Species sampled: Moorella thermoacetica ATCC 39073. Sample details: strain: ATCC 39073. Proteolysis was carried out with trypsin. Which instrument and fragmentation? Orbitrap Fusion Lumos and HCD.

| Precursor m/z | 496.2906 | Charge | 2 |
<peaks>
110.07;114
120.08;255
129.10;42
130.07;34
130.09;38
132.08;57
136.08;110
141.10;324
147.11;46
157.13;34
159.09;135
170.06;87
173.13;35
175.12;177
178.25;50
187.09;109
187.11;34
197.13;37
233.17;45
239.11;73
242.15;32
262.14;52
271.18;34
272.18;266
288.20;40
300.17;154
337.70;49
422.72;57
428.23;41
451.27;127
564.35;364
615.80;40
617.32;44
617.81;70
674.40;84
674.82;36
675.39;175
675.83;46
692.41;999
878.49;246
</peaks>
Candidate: LWQLYLR, high
Formula: C49H74N12O10
Theoretical neutral mass: 990.5651 Da
Error: +1.6 ppm
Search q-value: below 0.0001
Source protein: AAA ATPase (Moth_0291, Q2RLR4)
Protein's organism: Moorella thermoacetica
Measured neutral mass: 990.567 Da
Stretches of unproven order: none
Fragment annotation:
* 136.08 = immonium Y
* 159.09 = immonium W
* 175.12 = y1
* 242.15 = internal QL
* 271.18 = y2-17
* 272.18 = a2
* 288.20 = y2
* 300.17 = b2
* 428.23 = b3
* 451.27 = y3
* 564.35 = y4
* 692.41 = y5
* 878.49 = y6